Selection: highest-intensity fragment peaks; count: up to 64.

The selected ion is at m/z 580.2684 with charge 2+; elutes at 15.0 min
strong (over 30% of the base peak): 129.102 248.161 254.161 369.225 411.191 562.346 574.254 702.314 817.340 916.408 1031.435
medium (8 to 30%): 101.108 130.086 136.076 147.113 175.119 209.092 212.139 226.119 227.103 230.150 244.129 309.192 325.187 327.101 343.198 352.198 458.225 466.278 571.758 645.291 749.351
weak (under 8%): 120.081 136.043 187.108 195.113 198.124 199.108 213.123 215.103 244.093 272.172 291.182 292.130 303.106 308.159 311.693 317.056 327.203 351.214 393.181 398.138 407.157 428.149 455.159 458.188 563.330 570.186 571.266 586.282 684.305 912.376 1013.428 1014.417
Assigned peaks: y1 (147.113), y2 (248.161), y3 (411.191), y4 (574.254), y5 (645.291), y6 (702.314), y7 (817.340), y8 (916.408), y9 (1031.435), b2 (244.129), b3 (343.198), b4 (458.225), b6 (586.282), b7 (749.351), b8 (912.376), b9 (1013.428), y1-H2O (129.102), y1-NH3 (130.086), y2-H2O (230.150), y3-H2O (393.181), y6-H2O (684.305), y9-NH3 (1014.417), b2-H2O (226.119), b2-NH3 (227.103), b3-H2O (325.187), a1 (101.108), precursor-H2O++ (571.266), precursor-NH3++ (571.758), internal DV-CO (187.108), internal DV (215.103), internal DGA (244.093), internal GAY (292.130), internal YM[Dioxidation] (327.101), internal AYM[Dioxidation] (398.138), internal DGAY (407.157), internal YM[Dioxidation]T (428.149), internal GAYM[Dioxidation] (455.159), immonium Y (136.076)
First choice: KDVDGAYM[Dioxidation]TK - probable, 90%
Mods: dioxidation on M8; Theoretical neutral mass: 1158.5227 Da; Precursor mass error: -0.4 ppm; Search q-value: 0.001; Protein: Keratin, type II cytoskeletal 1 (KRT1, P04264); Protein positions: 289-298; Order not shown by the fragments: none

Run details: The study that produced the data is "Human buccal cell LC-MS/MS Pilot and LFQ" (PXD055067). Species sampled: Homo sapiens. Sample conditions: material: buccal epithelial cells; clinical group: schizophrenia. Protease for the digest: trypsin. The instrument in this experiment was Q Exactive HF-X; ions were fragmented by HCD.